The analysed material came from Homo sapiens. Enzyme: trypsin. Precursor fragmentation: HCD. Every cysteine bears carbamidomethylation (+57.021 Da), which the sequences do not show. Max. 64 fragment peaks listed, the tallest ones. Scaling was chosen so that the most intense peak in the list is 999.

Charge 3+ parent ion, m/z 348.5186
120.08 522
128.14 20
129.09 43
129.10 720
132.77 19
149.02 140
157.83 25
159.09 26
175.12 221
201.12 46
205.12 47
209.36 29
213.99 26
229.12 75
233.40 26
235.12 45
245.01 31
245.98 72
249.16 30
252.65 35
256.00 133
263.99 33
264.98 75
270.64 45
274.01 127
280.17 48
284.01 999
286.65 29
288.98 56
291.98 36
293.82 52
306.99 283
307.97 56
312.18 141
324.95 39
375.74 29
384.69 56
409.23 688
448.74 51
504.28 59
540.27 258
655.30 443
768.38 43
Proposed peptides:
- FKIDMPHR (secure, 99%)
PTMs: none
Formula: C47H74N14O11S
Calculated mass: 1042.5382 Da
Explained intensity: 46%
Backbone bonds with an ion: 7 of 7
Protein match: Protein kinase C theta type (PRKCQ, Q04759)
Protein positions: 226-233
Observed mass: 1042.534 Da
Order not fixed by the main ion series: none
Fragment matches: 175.12 (y1 +R); 312.18 (y2 +H); 409.23 (y3 +P); 205.12 (y3 2+); 540.27 (y4 +M); 270.64 (y4 2+); 655.30 (y5 +D); 768.38 (y6 +I); 384.69 (y6 2+); 448.74 (y7 2+ +K); 504.28 (b4); 252.65 (b4 2+); 201.12 (int. ID-CO); 229.12 (int. ID); 235.12 (int. PH); 120.08 (imm. F)